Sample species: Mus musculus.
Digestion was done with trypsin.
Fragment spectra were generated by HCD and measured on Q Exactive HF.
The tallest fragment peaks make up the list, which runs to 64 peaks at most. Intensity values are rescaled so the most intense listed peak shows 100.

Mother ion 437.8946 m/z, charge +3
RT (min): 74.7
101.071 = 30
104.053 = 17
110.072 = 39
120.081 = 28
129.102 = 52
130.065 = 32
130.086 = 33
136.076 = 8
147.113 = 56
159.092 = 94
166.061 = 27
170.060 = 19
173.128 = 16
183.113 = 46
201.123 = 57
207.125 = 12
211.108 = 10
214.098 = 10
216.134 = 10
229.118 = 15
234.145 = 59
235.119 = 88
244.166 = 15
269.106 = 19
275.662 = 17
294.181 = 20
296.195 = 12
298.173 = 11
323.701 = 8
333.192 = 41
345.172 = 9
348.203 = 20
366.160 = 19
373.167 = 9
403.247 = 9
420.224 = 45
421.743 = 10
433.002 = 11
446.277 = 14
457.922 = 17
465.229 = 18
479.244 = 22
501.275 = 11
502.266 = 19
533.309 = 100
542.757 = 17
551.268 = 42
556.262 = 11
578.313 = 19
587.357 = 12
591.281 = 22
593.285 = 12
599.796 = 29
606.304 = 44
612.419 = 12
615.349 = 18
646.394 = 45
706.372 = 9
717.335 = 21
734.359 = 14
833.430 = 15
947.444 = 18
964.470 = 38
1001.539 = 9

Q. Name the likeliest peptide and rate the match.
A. LPHMVQWWSK
Assignment confidence: 0.99
Also possible: none

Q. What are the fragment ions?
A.
101.071: imm Q
104.053: imm M
110.072: imm H
129.102: y(1)-H2O
130.086: y(1)-NH3
147.113: y(1)
159.092: imm W
207.125: int PH-CO
216.134: y(2)-H2O
234.145: y(2)
235.119: int PH
269.106: int HM
345.172: b(6)-NH3++
348.203: b(3)
366.160: int PHM
373.167: int WW
420.224: y(3)
465.229: int PHMV
479.244: b(4)
542.757: y(8)-NH3++
551.268: y(8)++
578.313: b(5)
591.281: y(9)-NH3++
593.285: int PHMVQ
599.796: y(9)++
606.304: y(4)
706.372: b(6)
717.335: y(5)-NH3
734.359: y(5)
833.430: y(6)
947.444: y(7)-NH3
964.470: y(7)

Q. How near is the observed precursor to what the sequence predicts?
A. The calculated value is m/z 437.8937, and the resulting error is +2.0 ppm.

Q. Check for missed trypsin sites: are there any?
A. None present.